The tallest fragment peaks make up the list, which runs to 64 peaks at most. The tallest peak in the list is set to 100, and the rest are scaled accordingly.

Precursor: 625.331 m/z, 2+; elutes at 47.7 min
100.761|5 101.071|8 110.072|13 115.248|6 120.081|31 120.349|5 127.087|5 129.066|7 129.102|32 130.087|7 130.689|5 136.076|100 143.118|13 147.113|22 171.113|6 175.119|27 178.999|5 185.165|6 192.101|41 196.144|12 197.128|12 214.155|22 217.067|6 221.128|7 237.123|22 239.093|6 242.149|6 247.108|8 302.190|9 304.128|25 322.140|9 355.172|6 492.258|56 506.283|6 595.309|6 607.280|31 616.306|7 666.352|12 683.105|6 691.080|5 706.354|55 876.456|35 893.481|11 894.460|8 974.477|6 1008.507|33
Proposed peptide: QIDGGIAGSLYR (prob. 90%)
Calculated mass: 1248.6463 Da; Matched intensity: 34%; Bond coverage: 4 of 11; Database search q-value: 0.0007; From protein: Uncharacterized protein (PHATRDRAFT_50051, B7GCR7); Neutral mass: 1248.647 Da; Order not shown by the fragments: Q1-I2, G4-I6, A7-Y11
Identified fragments:
y1 +R 175.119
y6 666.352
y9 +GGI 893.481
y10 +D 1008.507
b2 +QI 242.149
y9-17 876.456
b10-18 894.460
a1 101.071
a2 214.155
imm(Y) 136.076

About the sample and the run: Species sampled: Phaeodactylum tricornutum. 20 µg protein stacked in NuPAGE gel, in-gel trypsin digestion, tip-based strong cation exchange into 4 fractions, C18 desalting; nanoLC (Reprosil C18, 140 min gradient) on Q Exactive HF, data-dependent MS/MS. Conditions of this sample: strain: Pt1 CCMP2561; material: cells; time: 7 days. Proteins were cut into peptides with trypsin. The measurements used Q Exactive HF as the mass spectrometer and HCD for fragmentation.